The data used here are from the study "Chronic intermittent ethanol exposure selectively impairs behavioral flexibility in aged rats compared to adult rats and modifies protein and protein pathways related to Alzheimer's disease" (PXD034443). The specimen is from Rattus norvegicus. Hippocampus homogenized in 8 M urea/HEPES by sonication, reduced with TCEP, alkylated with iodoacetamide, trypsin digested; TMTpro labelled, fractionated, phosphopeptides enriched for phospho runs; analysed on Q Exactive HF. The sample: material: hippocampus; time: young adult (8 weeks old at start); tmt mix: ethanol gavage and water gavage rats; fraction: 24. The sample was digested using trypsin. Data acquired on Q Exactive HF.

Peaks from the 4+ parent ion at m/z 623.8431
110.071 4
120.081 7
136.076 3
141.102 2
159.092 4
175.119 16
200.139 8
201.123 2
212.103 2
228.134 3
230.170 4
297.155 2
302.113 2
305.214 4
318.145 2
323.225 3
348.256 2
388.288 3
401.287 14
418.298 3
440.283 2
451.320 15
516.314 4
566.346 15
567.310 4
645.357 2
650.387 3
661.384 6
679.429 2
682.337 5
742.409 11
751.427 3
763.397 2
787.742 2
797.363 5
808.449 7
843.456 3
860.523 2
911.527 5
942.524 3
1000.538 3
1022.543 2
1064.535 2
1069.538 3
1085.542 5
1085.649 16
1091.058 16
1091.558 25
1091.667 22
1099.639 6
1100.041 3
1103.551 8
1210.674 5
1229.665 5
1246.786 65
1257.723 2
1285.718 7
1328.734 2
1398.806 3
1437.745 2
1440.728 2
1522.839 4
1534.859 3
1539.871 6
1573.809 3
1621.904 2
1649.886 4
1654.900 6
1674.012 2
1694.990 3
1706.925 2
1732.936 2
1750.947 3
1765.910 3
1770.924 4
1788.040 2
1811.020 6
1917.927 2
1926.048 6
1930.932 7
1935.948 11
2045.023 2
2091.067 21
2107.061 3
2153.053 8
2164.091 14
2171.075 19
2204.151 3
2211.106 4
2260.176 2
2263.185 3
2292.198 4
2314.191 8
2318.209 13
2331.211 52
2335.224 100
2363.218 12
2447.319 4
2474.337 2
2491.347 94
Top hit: unidentified
Precursor neutral mass: 2491.343 Da